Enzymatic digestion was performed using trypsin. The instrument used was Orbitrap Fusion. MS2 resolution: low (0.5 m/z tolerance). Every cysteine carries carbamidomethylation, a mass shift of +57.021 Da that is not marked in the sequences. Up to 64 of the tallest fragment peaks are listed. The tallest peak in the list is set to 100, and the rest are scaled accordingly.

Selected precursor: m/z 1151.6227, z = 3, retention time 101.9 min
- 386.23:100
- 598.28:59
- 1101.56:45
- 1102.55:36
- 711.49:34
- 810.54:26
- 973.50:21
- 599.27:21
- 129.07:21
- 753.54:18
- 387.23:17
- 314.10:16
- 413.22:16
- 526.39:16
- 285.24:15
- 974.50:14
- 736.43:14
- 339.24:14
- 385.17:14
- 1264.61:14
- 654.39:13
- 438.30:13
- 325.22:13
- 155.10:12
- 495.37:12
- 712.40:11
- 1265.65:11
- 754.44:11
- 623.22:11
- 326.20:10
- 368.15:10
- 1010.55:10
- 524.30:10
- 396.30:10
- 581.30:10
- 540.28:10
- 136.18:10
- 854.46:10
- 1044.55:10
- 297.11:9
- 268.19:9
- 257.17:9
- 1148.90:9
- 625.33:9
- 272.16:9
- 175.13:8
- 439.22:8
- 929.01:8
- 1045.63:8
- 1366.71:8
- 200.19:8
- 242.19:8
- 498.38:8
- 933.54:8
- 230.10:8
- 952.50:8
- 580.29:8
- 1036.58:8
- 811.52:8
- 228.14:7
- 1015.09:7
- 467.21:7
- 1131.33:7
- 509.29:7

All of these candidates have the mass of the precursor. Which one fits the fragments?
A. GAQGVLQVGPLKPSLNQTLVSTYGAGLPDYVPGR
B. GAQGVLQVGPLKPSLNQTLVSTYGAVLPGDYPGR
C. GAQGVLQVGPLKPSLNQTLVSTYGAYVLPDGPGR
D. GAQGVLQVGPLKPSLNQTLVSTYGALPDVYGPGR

Candidate C. b and y ions that find a matching peak: 15 for A, 15 for B, 18 for C and 16 for D.

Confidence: very strong, 98%
Peak identities: 386.23 [y4], 598.28 [y6], 1101.56 [y11], 1102.55 [y11 M+1], 711.49 [y7], 810.54 [y8 or b9], 973.50 [y9], 599.27 [y6 M+1], 129.07 [b2], 753.54 [b8], 387.23 [y4 M+1], 314.10 [b4], 413.22 [b5], 526.39 [b6], 974.50 [y9 M+1], 736.43 [b8-NH3], 1264.61 [y12], 654.39 [b7], 712.40 [y7 M+1], 1265.65 [y12 M+1], 754.44 [b8 M+1], 581.30 [y6-NH3], 136.18 [imm(Y)], 1044.55 [y10], 297.11 [b4-NH3], 257.17 [b3], 175.13 [y1], 1045.63 [y10 M+1], 498.38 [a6], 580.29 [y6-H2O], 509.29 [b6-NH3]